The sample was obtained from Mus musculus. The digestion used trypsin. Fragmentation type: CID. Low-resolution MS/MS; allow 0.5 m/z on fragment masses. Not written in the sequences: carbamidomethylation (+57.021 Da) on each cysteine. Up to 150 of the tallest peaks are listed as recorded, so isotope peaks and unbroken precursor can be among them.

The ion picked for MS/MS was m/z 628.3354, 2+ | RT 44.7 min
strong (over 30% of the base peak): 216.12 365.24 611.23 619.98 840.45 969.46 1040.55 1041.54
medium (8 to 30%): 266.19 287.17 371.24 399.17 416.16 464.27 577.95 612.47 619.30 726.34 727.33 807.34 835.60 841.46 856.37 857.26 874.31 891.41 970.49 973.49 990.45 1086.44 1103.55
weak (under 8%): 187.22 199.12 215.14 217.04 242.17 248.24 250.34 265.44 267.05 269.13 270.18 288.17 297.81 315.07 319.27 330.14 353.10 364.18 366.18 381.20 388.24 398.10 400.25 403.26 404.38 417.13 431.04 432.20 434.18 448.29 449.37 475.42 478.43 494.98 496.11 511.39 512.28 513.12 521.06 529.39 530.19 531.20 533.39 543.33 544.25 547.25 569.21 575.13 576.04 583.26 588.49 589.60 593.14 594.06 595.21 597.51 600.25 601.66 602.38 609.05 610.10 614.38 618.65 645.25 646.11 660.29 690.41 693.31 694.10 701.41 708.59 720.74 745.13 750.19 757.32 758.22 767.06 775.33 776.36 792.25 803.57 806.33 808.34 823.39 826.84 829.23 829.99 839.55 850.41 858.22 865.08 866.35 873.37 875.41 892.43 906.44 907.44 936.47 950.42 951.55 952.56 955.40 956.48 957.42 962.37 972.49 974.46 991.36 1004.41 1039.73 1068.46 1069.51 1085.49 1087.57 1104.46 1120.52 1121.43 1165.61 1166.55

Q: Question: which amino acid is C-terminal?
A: Lysine (K)

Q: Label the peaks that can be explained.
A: {"199.12": "b2-17", "216.12": "b2", "266.19": "y2", "269.13": "b3-18", "270.18": "b3-17", "287.17": "b3", "365.24": "y3", "366.18": "y3+i", "398.10": "b4-18", "399.17": "b4-17", "400.25": "b4-17+i", "416.16": "b4", "417.13": "b4+i", "464.27": "y4", "530.19": "b5", "531.20": "b5+i", "577.95": "y10^2", "611.23": "y5", "619.30": "prec-18^2", "645.25": "b6", "646.11": "b6+i", "726.34": "y6", "727.33": "y6+i", "775.33": "b7-17", "776.36": "b7-17+i", "792.25": "b7", "840.45": "y7", "841.46": "y7+i", "873.37": "b8-18", "874.31": "b8-17", "875.41": "b8-17+i", "891.41": "b8", "892.43": "b8+i", "951.55": "y8-18", "969.46": "y8", "970.49": "y8+i", "972.49": "b9-18", "973.49": "b9-17", "974.46": "b9-17+i", "990.45": "b9", "991.36": "b9+i", "1040.55": "y9", "1041.54": "y9+i", "1085.49": "b10-18", "1086.44": "b10-17", "1087.57": "b10-17+i", "1103.55": "b10", "1104.46": "b10+i"}

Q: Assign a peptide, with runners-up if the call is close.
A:
1) TNAENDFVVLK(+6)	99%

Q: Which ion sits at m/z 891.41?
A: m/z 891.41 is labelled b8, which refers to the first 8 residues (TNAENDFV), charge 1+.